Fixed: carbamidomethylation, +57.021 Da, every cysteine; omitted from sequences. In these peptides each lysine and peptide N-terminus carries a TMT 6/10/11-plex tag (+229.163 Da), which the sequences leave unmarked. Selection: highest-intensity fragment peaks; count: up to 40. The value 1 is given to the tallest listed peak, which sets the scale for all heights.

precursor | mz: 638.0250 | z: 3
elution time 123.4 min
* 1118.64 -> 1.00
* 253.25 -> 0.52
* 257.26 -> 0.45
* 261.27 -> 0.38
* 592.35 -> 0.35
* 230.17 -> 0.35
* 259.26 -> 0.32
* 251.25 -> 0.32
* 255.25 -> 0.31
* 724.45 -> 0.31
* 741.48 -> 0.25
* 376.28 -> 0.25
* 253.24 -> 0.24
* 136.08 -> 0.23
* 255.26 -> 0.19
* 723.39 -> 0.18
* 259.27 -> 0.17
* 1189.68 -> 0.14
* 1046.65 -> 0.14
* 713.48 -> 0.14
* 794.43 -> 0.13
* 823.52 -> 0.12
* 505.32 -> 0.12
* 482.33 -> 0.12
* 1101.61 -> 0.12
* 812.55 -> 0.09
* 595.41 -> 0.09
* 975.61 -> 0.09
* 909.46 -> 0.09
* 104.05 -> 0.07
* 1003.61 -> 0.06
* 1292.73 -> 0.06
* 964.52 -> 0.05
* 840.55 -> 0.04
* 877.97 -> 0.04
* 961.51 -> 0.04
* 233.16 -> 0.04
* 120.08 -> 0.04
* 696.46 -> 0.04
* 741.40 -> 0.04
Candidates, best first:
1. LRIEVYDAMSEK	very strong, 99%
Matched intensity: 56% | Cleavages seen: 8 of 11 | Measured neutral mass: 1911.053 Da | Residues the ladder does not order: L1-E4
Fragment ions: [(1118.64, "b7"), (592.35, "y3"), (230.17, "whole tag"), (724.45, "b4-17"), (741.48, "b4"), (376.28, "y1"), (136.08, "imm Y"), (723.39, "y4"), (1189.68, "b8"), (713.48, "a4"), (794.43, "y5"), (823.52, "b5-17"), (505.32, "y2"), (482.33, "b2-17"), (1101.61, "b7-17"), (812.55, "a5"), (595.41, "b3-17"), (975.61, "a6"), (909.46, "y6"), (104.05, "imm M"), (1003.61, "b6"), (840.55, "b5")]

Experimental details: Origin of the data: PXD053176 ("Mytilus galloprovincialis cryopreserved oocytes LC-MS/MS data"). This sample is of Mytilus galloprovincialis origin. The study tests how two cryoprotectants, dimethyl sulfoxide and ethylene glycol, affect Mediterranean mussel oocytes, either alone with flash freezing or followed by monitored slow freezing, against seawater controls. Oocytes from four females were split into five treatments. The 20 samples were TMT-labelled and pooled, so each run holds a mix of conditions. Experimental condition: material: oocytes; multiplexed conditions: seawater control, DMSO 1.5 M, ethylene glycol 1.5 M, each cryoprotectant with flash freezing or monitored slow freezing; fraction: 5. Enzyme: trypsin. Instrument = LTQ Orbitrap Elite.